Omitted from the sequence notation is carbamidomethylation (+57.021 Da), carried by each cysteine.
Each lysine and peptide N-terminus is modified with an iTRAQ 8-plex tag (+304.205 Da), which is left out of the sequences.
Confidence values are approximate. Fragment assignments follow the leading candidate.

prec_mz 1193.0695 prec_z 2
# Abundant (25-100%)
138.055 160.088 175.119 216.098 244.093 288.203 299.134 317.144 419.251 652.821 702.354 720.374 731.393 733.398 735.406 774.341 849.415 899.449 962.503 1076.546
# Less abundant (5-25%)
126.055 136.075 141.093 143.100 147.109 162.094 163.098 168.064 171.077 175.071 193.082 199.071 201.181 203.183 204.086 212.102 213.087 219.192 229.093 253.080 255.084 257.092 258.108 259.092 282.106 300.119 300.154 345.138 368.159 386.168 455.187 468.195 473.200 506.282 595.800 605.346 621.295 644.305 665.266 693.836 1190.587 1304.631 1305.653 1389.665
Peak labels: 193.08 is y2, 468.20 is y5, 419.25 is b1, 506.28 is b2, 605.35 is b3, 720.37 is b4, 849.42 is b5, 962.50 is b6, 1076.55 is b7, 1190.59 is b8, 1304.63 is b9, 175.07 is y2-H2O, 665.27 is y7-H2O, 702.35 is b4-H2O, 299.13 is internal-SQT-H2O, 300.15 is internal-VEA, 317.14 is internal-SQT
Peptide matches:
- NSVDELNNNVEAVSQTSSSS	firm
Modifications: only the fixed ones | Calculated mass: 2384.1246 Da | Explained intensity: 29% | Protein: Fibrinogen beta chain (FGB, P02675) | Protein positions: 125-144 | Taxon: Homo sapiens | Residues whose order the peaks leave open: V10-Q15, T16-S18

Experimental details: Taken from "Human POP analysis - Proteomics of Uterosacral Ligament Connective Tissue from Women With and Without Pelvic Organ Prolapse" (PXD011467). Sample species: Homo sapiens. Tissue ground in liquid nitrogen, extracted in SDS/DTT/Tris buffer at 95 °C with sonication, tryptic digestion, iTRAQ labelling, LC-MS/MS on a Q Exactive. The sample: material: uterosacral ligament connective tissue. Proteins were cut into peptides with trypsin. MS/MS acquired on Q Exactive.